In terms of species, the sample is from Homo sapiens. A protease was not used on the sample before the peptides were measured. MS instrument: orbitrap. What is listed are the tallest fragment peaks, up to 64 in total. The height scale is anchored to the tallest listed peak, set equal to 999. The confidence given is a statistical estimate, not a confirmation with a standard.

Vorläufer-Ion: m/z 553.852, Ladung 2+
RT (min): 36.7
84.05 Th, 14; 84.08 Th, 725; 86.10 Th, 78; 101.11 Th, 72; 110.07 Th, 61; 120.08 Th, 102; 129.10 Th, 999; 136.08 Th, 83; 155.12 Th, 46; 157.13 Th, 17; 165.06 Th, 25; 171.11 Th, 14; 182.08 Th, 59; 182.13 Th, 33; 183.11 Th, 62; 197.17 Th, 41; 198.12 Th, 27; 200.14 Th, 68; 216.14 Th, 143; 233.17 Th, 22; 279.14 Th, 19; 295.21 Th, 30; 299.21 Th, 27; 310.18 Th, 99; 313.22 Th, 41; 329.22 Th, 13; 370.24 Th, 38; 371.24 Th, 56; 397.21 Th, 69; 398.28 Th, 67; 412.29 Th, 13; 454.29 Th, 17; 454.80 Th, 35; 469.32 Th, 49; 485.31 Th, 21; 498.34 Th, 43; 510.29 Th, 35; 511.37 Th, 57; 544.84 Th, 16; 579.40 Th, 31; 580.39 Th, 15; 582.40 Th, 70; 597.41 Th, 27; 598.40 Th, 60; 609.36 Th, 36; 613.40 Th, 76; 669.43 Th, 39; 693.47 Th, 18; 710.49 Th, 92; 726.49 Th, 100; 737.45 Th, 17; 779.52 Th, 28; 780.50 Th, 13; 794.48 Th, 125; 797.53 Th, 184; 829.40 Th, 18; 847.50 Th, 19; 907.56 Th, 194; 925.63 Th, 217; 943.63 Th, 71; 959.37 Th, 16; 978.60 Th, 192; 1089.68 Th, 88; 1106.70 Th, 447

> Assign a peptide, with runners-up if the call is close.
KALGKVLSKY 99%

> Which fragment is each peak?
84.08 → imm(K-NH3)
86.10 → imm(L/I)
101.11 → a1
136.08 → imm(Y)
182.08 → y1
182.13 → b2-H2O
183.11 → b2-NH3
200.14 → b2
295.21 → b3-H2O
299.21 → b6^2
310.18 → y2
313.22 → b3
329.22 → int. LSK
370.24 → b4
397.21 → y3
398.28 → int. LGKV
454.80 → b9-NH3^2
498.34 → b5
510.29 → y4
544.84 → p-H2O^2
579.40 → b6-H2O
597.41 → b6
609.36 → y5
693.47 → b7-NH3
710.49 → b7
737.45 → y6
779.52 → b8-H2O
780.50 → b8-NH3
794.48 → y7
797.53 → b8
907.56 → y8
925.63 → b9
978.60 → y9
1106.70 → p